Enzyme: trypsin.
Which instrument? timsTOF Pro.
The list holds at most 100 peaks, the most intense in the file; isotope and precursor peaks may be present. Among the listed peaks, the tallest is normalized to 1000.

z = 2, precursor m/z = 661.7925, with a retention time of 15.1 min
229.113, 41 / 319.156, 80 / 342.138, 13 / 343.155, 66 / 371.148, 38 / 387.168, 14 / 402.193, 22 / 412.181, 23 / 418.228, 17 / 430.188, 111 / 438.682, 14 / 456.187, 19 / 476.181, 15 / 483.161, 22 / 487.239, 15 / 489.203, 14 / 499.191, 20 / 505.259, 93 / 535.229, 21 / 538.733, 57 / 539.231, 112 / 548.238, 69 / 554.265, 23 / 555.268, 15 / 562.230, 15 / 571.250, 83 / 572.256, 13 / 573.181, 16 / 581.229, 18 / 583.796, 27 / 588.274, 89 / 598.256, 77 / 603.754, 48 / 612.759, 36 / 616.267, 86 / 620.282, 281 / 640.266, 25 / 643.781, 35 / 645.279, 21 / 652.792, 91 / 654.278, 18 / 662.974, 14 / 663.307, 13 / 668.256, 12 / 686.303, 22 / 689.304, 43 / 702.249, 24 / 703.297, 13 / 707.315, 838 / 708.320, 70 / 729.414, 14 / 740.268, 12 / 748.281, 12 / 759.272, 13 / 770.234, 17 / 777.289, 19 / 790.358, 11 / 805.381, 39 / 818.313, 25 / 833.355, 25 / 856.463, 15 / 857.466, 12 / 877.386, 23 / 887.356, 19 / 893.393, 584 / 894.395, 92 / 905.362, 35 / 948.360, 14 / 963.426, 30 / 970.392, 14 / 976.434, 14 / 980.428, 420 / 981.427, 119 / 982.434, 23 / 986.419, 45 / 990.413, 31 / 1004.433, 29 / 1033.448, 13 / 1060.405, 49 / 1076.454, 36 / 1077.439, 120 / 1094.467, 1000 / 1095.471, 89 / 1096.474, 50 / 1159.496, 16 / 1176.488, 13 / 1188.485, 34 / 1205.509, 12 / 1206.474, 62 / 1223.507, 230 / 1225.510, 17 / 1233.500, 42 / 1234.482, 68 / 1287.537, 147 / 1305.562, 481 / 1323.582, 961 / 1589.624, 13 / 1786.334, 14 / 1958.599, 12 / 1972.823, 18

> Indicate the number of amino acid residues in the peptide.
Length: 12 residues.

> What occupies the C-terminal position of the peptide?
It is lysine (K).

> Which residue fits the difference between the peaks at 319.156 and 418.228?
Spacing 99.072 -> valine (V), residue mass 99.068.

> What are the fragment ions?
* 319.16 = y3
* 418.23 = y4
* 505.26 = y5
* 620.28 = y6
* 707.32 = y7
* 893.39 = y8
* 980.43 = y9
* 1094.47 = y10
* 1223.51 = y11
* 229.11 = b2
* 343.16 = b3
* 430.19 = b4
* 616.27 = b5
* 703.30 = b6
* 818.31 = b7
* 905.36 = b8
* 1004.43 = b9
* 1176.49 = b11
* 487.24 = y5-H2O
* 689.30 = y7-H2O
* 438.68 = y8-NH3 2+
* 1076.45 = y10-H2O
* 1077.44 = y10-NH3
* 538.73 = y10-H2O 2+
* 539.23 = y10-NH3 2+
* 1205.51 = y11-H2O
* 1206.47 = y11-NH3
* 603.75 = y11-NH3 2+
* 412.18 = b4-H2O
* 598.26 = b5-H2O
* 887.36 = b8-H2O
* 986.42 = b9-H2O
* 402.19 = a4
* 588.27 = a5
* 976.43 = a9
* 652.79 = parent-H2O 2+
* 708.32 = y7 isotope
* 894.40 = y8 isotope
* 981.43 = y9 isotope
* 982.43 = y9 2nd isotope
* 1095.47 = y10 isotope
* 1096.47 = y10 2nd isotope

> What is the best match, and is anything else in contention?
1. VENSWSDSVGDK - 99%